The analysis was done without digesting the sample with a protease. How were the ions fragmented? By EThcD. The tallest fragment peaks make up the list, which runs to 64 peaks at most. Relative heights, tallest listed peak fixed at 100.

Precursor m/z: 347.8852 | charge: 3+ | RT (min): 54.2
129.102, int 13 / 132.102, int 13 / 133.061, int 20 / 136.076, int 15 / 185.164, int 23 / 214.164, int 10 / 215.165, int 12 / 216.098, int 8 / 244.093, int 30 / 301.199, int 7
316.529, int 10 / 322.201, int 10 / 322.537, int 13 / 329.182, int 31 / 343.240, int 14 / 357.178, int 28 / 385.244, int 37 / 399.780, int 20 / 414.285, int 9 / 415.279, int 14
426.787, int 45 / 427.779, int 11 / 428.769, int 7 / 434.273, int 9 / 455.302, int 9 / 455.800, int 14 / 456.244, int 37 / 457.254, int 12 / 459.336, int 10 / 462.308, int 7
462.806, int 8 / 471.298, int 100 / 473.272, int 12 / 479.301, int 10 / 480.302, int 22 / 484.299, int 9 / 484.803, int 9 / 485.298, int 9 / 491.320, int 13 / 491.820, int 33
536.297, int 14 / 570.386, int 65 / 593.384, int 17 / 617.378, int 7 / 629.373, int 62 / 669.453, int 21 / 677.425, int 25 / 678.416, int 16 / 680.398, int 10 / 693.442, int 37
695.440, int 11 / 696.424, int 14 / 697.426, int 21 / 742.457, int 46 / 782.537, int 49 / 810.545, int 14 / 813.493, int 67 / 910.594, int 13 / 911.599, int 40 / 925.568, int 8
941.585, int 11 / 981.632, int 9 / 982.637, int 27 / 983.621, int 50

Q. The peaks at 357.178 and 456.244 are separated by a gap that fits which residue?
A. The gap comes to 99.066. The residue that fits is valine (V), residue mass 99.068.

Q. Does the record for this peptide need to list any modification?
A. No, none to report.

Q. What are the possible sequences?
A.
* DQLVRIAKV (99%)

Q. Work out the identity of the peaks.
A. 471.298 c8(2+) | 813.493 c7 | 570.386 z5 | 629.373 c5 | 782.537 z7 | 742.457 c6 | 911.599 z8+H | 456.244 b4 | 329.182 a3 | 244.093 b2 | 357.178 b3 | 669.453 z6 | 133.061 c1 | 399.780 y7(2+) | 455.800 z8(2+) | 343.240 y6(2+) | 910.594 z8 | 473.272 c4 | 941.585 c8 | 455.302 y8-NH3(2+) | 414.285 z4 | 216.098 a2 | 301.199 z3

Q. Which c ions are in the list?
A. c1, c4, c5, c6, c7 and c8.

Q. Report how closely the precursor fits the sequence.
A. By calculation the m/z is 347.8854, which means an error of -0.4 ppm.

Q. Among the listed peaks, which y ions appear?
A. y6 and y7.